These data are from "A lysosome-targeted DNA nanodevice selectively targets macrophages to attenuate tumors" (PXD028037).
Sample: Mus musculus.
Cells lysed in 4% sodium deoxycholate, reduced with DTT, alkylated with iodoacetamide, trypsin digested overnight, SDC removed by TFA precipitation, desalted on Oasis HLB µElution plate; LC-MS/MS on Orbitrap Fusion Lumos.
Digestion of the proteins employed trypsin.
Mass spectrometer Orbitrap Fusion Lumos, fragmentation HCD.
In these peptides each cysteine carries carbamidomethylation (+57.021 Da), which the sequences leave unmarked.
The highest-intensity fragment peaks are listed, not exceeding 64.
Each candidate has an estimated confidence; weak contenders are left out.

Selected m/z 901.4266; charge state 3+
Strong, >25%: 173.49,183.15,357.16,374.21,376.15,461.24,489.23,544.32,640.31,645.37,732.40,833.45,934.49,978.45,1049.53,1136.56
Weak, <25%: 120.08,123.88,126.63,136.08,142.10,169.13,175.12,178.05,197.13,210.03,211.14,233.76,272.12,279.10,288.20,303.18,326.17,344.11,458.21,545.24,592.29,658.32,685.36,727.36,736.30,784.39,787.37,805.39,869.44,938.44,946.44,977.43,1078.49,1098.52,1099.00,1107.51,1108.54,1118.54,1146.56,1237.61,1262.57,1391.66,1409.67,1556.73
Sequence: YDPIPVCTSLFGDTSDTTSTGLAQR - 99%
Modified residues: only the fixed ones | Precursor error: +1.4 ppm | Backbone bonds with an ion: 18 of 24 | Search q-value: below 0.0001 | Source protein: Proteasome assembly chaperone 4 (Psmg4, P0C7N9) | Residues: 58-82 | Protein's organism: Mus musculus | Neutral mass: 2701.258 Da | Residues the ladder does not order: Y1-D2, P5-V6, C7-T8, S9-L10, G12-D13, G21-L22
Peak annotations: {"y7": 732.40, "b3": 376.15, "PI-CO internal": 183.15, "y8": 833.45, "y10": 1049.53, "y5": 544.32, "y6": 645.37, "y3": 374.21, "y9": 934.49, "b4": 489.23, "y11": 1136.56, "a4": 461.24, "PVC internal": 357.16, "PI internal": 211.14, "b2": 279.10, "DPI internal": 326.17, "PV internal": 197.13, "y1": 175.12, "y21-NH3 2+": 1099.00, "immonium F": 120.08, "y14": 1409.67, "y21-H2O 2+": 1098.52, "immonium Y": 136.08, "y2": 303.18, "b8": 946.44, "y21 2+": 1107.51, "PVCTS internal": 545.24, "y11-H2O": 1118.54, "y14-H2O": 1391.66, "y15": 1556.73, "y12": 1237.61, "b10": 1146.56, "PVCT internal": 458.21, "b6": 685.36, "PV-CO internal": 169.13}